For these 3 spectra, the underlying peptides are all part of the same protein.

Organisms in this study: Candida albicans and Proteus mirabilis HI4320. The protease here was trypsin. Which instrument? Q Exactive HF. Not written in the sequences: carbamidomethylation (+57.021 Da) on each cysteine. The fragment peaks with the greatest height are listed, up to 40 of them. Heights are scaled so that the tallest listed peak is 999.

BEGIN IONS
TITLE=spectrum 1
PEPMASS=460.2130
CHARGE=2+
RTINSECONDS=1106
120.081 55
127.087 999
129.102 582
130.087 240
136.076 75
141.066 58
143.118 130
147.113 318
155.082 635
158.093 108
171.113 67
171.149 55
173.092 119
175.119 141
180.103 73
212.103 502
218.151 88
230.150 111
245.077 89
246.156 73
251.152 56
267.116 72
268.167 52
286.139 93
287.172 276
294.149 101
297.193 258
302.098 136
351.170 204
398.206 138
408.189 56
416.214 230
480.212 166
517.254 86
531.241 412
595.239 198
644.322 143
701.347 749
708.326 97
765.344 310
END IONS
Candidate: GPGLDEGM[Oxidation]K (confidence 99%)
Fragment matches: 127.087 is a2, 129.102 is y1-H2O, 130.087 is y1-NH3, 143.118 is int. GL-CO, 147.113 is y1, 155.082 is b2, 171.113 is int. GL, 212.103 is b3, 230.150 is y2-CH4SO, 245.077 is int. DE, 268.167 is int. PGL, 286.139 is int. GLD, 287.172 is y3-CH4SO, 294.149 is y2, 302.098 is int. DEG, 351.170 is y3, 416.214 is y4-CH4SO, 480.212 is y4, 531.241 is y5-CH4SO, 595.239 is y5, 644.322 is y6-CH4SO, 701.347 is y7-CH4SO, 708.326 is y6, 765.344 is y7

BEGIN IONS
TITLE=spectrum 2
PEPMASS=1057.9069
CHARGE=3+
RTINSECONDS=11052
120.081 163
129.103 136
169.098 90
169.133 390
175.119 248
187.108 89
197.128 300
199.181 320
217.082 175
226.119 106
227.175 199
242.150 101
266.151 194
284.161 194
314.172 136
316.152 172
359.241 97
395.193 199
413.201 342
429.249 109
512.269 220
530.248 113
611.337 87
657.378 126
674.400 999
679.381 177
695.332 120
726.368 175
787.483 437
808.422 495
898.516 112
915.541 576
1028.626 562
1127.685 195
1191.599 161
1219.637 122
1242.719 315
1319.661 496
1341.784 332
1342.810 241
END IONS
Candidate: IITDVHEPSQAQPVSEVVDVIQLPAFLAR (confidence 99%)
Fragment matches: 120.081 is imm F, 169.098 is int. PA, 169.133 is int. PV-CO, 175.119 is y1, 187.108 is int. VS, 197.128 is int. PV, 199.181 is a2, 217.082 is int. TD, 226.119 is int. QP, 227.175 is b2, 242.150 is int. IQ, 266.151 is int. PVS-H2O, 284.161 is int. PVS, 314.172 is int. VVD, 316.152 is int. TDV, 359.241 is y3, 413.201 is int. PVSE, 429.249 is int. LPAF, 512.269 is int. PVSEV, 611.337 is int. PVSEVV, 657.378 is y6-NH3, 674.400 is y6, 679.381 is b6, 787.483 is y7, 808.422 is b7, 898.516 is y8-NH3, 915.541 is y8, 1028.626 is y9, 1127.685 is y10, 1191.599 is b11, 1242.719 is y11, 1319.661 is b12, 1341.784 is y12

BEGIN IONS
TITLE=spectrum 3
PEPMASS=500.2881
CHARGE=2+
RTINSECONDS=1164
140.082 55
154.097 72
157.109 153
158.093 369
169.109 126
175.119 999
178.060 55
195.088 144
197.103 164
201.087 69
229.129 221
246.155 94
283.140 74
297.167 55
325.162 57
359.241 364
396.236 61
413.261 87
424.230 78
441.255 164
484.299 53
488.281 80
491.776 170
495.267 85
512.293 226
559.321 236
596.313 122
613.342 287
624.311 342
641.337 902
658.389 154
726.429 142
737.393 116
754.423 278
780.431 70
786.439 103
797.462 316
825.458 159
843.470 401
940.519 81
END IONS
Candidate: RGQVAELAR (confidence 99%)
Fragment matches: 157.109 is y1-H2O, 158.093 is y1-NH3, 175.119 is y1, 197.103 is b2-NH3, 201.087 is int. AE, 229.129 is y2-NH3, 246.155 is y2, 325.162 is b3-NH3, 359.241 is y3, 413.261 is a4, 424.230 is b4-NH3, 441.255 is b4, 484.299 is a5, 488.281 is y4, 491.776 is precursor-NH3^2+, 495.267 is b5-NH3, 512.293 is b5, 559.321 is y5, 613.342 is a6, 624.311 is b6-NH3, 641.337 is b6, 658.389 is y6, 726.429 is a7, 737.393 is b7-NH3, 754.423 is b7, 786.439 is y7, 797.462 is a8, 825.458 is b8, 843.470 is y8

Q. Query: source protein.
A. 2-dehydro-3-deoxyphosphooctonate aldolase (kdsA, B4EVS0, Proteus mirabilis).

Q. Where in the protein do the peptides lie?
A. GPGLDEGMK (71-79), IITDVHEPSQAQPVSEVVDVIQLPAFLAR (92-120), RGQVAELAR (218-226).

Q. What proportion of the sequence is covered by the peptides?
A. 17% (47 of 284 residues).